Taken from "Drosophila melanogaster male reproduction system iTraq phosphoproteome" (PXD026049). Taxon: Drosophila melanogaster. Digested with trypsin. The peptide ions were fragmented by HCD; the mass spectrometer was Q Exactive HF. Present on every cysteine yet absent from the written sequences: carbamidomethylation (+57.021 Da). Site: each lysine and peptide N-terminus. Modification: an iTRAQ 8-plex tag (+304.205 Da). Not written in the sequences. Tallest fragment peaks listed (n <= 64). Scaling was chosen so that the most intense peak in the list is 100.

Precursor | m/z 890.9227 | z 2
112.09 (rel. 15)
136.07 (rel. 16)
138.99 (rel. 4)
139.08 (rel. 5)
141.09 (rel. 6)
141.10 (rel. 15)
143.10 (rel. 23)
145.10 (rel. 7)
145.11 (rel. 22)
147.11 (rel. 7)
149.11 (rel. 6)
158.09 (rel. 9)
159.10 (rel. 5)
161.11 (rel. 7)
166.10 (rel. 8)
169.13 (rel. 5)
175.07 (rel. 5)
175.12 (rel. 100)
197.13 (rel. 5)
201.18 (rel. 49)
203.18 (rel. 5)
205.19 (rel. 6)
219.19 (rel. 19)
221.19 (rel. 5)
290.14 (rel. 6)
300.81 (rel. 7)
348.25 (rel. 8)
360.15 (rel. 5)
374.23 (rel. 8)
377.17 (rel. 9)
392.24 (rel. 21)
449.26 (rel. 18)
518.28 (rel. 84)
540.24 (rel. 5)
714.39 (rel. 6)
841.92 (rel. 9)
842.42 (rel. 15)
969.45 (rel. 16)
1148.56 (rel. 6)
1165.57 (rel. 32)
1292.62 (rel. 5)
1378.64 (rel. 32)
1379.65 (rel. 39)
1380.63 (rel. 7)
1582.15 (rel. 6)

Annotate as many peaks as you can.
y_1: 175.12
y_2: 290.14
y_3: 377.17
y_4: 540.24
y_9: 969.45
y_11: 1165.57
b_1: 392.24
b_2: 449.26
y_1-17: 158.09
y_3-17: 360.15
y_11-17: 1148.56
b_3-98: 518.28
b_5-98: 714.39
precursor-98^2+: 841.92
imm R-17: 112.09
imm Y: 136.07
precursor-98^2+ iso1: 842.42

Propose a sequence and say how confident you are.
SGS[Phospho]PVGSTLAYSDR
Match confidence: 99%
Could also be: none

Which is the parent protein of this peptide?
Mitoguardin (Miga, Q9W3F7), residues 87 to 100.

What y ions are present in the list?
y1, y2, y3, y4, y9 and y11.

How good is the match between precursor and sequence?
Calc. m/z 890.9246, error -2.2 ppm.

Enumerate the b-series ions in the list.
b1 and b2.